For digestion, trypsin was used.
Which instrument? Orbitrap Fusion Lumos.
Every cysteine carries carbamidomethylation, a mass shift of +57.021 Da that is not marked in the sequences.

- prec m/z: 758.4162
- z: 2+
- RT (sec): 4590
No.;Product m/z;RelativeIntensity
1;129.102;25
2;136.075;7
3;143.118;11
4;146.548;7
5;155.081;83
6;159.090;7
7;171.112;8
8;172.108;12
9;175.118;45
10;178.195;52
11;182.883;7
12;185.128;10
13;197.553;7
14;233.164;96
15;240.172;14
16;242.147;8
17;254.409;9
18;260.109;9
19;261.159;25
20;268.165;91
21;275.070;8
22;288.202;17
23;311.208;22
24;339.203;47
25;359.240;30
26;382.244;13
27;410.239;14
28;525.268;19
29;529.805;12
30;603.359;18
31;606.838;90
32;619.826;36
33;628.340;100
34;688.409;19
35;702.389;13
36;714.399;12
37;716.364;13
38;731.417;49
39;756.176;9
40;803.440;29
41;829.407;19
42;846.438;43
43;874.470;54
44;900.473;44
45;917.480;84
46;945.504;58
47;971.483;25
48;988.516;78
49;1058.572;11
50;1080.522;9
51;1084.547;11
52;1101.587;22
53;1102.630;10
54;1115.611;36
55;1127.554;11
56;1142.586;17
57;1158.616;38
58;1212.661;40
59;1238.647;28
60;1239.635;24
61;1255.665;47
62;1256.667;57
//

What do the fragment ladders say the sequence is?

A precursor at m/z 758.4162 with charge 2+ means a neutral mass of 1514.818 Da.

y ladder as read from the C-terminus, with water plus a proton (19.018) as the base:
y1 175.118: +156.100 = R
y2 288.202: +113.084 = L/I
y3 359.240: +71.038 = A
y5 603.359: +244.119 = tentatively F + P, or L/I + M, order unknown
y6 731.417: +128.058 = Q
y7 846.438: +115.021 = D
y8 917.480: +71.042 = A
y9 988.516: +71.036 = A
y10 1101.587: +113.071 = L/I
y11 1158.616: +57.029 = G
y12 1255.665: +97.049 = P
Gap between the last y ion and the whole peptide (MH+): 260.16 = tentatively F + L/I, order unknown

What the steps support is [260.16 Da]PGLAADQ[244.119 Da]ALR; they leave the rest open. Any L could be I.

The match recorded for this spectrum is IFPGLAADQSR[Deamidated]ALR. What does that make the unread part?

260.16 Da is IF, whose residues add up to 260.152.
244.119 Da is SR[Deamidated], whose residues add up to 244.117.
Whole peptide: calculated 1514.821 Da, measured 1514.818.

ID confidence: very likely
Fragment matches:
175.118: y1 +R
288.202: y2 +L
359.240: y3 +A
603.359: y5 +SR[Deamidated]
731.417: y6 +Q
846.438: y7 +D
917.480: y8 +A
988.516: y9 +A
1101.587: y10 +L
1158.616: y11 +G
1255.665: y12 +P
628.340: y12^2+
261.159: b2 +IF
829.407: y7-17
971.483: y9-17
1238.647: y12-17
619.826: y12-17^2+
233.164: a2
143.118: int GL-28
155.081: int PG
171.112: int GL
185.128: int LA
242.147: int GLA
268.165: int PGL
339.203: int PGLA
410.239: int PGLAA
525.268: int PGLAAD
1256.667: y12 isotope